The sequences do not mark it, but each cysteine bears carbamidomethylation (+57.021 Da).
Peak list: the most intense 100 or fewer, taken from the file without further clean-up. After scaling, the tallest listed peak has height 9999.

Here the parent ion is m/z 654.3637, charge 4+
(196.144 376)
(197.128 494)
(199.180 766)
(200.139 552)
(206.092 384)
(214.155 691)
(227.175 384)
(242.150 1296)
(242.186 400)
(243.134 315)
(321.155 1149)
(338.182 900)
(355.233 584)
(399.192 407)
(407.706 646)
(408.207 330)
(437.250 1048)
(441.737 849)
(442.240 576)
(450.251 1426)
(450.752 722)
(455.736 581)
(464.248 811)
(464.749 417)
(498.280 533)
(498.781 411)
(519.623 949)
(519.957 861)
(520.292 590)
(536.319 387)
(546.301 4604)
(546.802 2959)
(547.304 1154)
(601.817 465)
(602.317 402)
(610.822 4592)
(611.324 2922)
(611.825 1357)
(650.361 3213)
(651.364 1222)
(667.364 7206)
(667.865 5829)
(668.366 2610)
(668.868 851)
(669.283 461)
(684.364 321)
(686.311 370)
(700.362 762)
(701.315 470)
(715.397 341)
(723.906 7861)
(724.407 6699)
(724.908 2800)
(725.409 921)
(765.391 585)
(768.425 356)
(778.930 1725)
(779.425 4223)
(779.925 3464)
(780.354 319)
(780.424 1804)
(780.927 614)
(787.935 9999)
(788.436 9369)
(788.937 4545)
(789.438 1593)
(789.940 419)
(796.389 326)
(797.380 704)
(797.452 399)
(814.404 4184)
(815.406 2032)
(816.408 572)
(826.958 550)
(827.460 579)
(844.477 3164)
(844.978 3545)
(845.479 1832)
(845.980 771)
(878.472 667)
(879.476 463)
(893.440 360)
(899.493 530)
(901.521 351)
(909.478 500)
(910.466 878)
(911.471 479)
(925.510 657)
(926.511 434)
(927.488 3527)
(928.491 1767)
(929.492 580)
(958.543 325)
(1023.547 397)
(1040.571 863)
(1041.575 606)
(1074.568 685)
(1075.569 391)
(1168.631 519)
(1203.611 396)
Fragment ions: y13^2 (787.935), y13^2 isotope (788.436), y12^2 (723.906), y11^2 (667.364), y12^2 isotope (724.407), y11^2 isotope (667.865), y9^2 (546.301), y10^2 (610.822), y13^2 2nd isotope (788.937), y13-NH3^2 (779.425), b8 (814.404), y14^2 isotope (844.978), b9 (927.488), y13-NH3^2 isotope (779.925), y5 (650.361), y14^2 (844.477), y9^2 isotope (546.802), y10^2 isotope (611.324), y12^2 2nd isotope (724.908), y11^2 2nd isotope (668.366), b8 isotope (815.406), y14^2 2nd isotope (845.479), y13-NH3^2 2nd isotope (780.424), b9 isotope (928.491), y13-H2O^2 (778.930), y13^2 3rd isotope (789.438), y10^2 2nd isotope (611.825), int. LQ (242.150), y5 isotope (651.364), y9^2 2nd isotope (547.304), y2-NH3 (321.155), y3 (437.250), y12^2 3rd isotope (725.409), y2 (338.182), b9-NH3 (910.466), b10 (1040.571), y11^2 3rd isotope (668.868), b9^2 (464.248), y14^2 3rd isotope (845.980), int. LL-CO (199.180), b7 (700.362), b8-NH3 (797.380), int. LQ-CO (214.155), y9-NH3 (1074.568), y7 (878.472), b8^2 (407.706), y13-NH3^2 3rd isotope (780.927), b10 isotope (1041.575), y6 (765.391), int. LLQ (355.233), b9-NH3^2 (455.736), b9 2nd isotope (929.492), int. GRLD (442.240), b8 2nd isotope (816.408), a9 (899.493), b11 (1168.631), b9-H2O (909.478), b9-NH3 isotope (911.471), y10-H2O^2 (601.817), y7 isotope (879.476), b9^2 isotope (464.749), b8-NH3^2 (399.192), y10-H2O^2 isotope (602.317), b2 (242.186), b10-NH3 (1023.547), y10-NH3 (1203.611), y9-NH3 isotope (1075.569), y4 (536.319), int. LL (227.175), y12-NH3^2 (715.397), b8^2 isotope (408.207), b8-H2O (796.389), int. LE (243.134)
Assignment: IKGNTGENLLQLLEGRLDNVVYR (firm, 99%)
Modified residues: none; Molecular formula: C114H192N34O36; Monoisotopic mass: 2613.4238 Da; Precursor error: +0.7 ppm; Intensity explained: 91%; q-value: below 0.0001; From protein: Small ribosomal subunit protein uS4 (rpsD, B6EPU8); Species: Aliivibrio salmonicida; Observed mass: 2613.426 Da

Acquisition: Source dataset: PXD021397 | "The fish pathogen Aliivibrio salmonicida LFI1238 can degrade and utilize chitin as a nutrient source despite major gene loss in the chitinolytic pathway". Sampled organism(s): Aliivibrio salmonicida LFI1238. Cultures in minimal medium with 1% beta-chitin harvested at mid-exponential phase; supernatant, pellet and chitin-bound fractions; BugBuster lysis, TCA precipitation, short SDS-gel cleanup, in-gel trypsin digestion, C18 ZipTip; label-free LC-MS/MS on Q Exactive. Experimental condition: strain: LFI1238; medium: minimal medium with 1% beta-chitin as sole carbon source; time: mid-exponential phase. Protease: trypsin. Spectra were recorded on Q Exactive using HCD fragmentation.